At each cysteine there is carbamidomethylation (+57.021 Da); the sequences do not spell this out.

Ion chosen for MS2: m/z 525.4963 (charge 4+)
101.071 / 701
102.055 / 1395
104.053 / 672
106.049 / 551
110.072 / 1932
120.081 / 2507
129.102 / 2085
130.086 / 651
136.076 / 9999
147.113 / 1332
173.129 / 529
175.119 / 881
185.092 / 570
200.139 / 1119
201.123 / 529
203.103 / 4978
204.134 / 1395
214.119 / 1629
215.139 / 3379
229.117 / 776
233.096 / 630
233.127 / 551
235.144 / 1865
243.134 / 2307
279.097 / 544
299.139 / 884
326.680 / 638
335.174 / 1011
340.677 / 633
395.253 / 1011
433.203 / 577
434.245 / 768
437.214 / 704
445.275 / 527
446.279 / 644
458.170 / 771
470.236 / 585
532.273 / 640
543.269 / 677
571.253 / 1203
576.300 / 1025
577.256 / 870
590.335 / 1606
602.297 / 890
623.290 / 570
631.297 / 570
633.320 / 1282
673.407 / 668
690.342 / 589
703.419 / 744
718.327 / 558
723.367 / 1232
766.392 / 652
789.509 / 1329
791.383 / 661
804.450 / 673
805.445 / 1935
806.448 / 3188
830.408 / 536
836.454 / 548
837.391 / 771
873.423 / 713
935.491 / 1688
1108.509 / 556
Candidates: {"VYYDEAIHSIDWHHEGK": "90%"}
PTMs: none
Calculated monoisotopic mass: 2097.9545 Da
Bonds covered: 7 of 16
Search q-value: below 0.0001
Protein's organism: Homo sapiens
Measured neutral mass: 2097.956 Da
Stretches of unproven order: V1-Y3, D4-I7, S9-W12, H14-E15
Interpreted peaks:
* 102.055 = Imm-E
* 110.072 = Imm-H
* 129.102 = y1-H2O+
* 130.086 = y1-NH3+
* 136.076 = Imm-Y
* 147.113 = y1+
* 203.103 = y5+++
* 204.134 = y2+
* 235.144 = a2+
* 470.236 = y4+
* 623.290 = y10++
* 837.391 = y14++
* 1108.509 = y9+
Further peaks fit a co-eluting peptide: KVAGMDVELTVEER/3 at m/z 525.94, with y1+ 175.119, y3+ 433.203, y4+ 532.273, b6+ 602.297, y5+ 633.320, b8+ 830.408

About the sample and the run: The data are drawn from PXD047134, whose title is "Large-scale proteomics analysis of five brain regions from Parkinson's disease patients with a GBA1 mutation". This sample is of Homo sapiens origin. Sample details: material: brain tissue; clinical group: idiopathic Parkinson's disease. Digestion: trypsin. Instrument: Q Exactive HF, HCD.